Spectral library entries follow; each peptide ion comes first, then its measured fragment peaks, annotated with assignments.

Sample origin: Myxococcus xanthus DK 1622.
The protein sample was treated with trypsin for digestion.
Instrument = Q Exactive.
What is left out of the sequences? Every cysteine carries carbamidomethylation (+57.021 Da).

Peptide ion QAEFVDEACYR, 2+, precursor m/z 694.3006
(101.072,12) (a1+)
(102.055,18) (immonium E)
(104.053,4)
(110.072,11)
(120.081,94) (immonium F)
(129.102,23)
(130.086,4)
(136.076,7) (immonium Y)
(141.102,4)
(147.113,7)
(154.097,21)
(155.082,23)
(169.097,7)
(172.108,30) (a2+)
(175.119,26) (y1+)
(182.092,34) (b2-H2O+)
(183.077,22) (b2-NH3+)
(200.103,30) (b2+)
(209.139,4)
(219.149,10) (FV-CO internal)
(231.113,7)
(237.134,11)
(244.166,4)
(247.143,3) (FV internal)
(249.123,7) (EF-CO internal)
(254.124,4)
(271.151,4)
(277.118,13) (EF internal)
(283.140,4)
(284.124,5)
(301.187,4)
(311.135,22) (b3-H2O+)
(312.118,29) (b3-NH3+)
(321.156,3) (y2-NH3+)
(329.145,26) (b3+)
(338.182,8) (y2+)
(413.183,6)
(430.212,4)
(431.192,13)
(458.205,12) (b4-H2O+)
(459.188,17) (b4-NH3+)
(481.187,4) (y3-NH3+)
(498.213,10) (y3+)
(557.270,4) (b5-H2O+)
(569.250,25) (y4+)
(595.282,4)
(664.879,6)
(672.299,5) (b6-H2O+)
(676.343,6)
(680.276,4) (y5-H2O+)
(685.295,41) (prec-H2O++)
(688.378,3)
(698.293,40) (y5+)
(728.335,6)
(771.417,5)
(813.319,100) (y6+)
(856.389,3)
(906.489,7)
(912.387,54) (y7+)
(989.531,3)
(1059.456,38) (y8+)
(1170.485,5) (y9-H2O+)
(1188.498,31) (y9+)
(1259.529,8) (y10+)
Confidence in the match: 0.99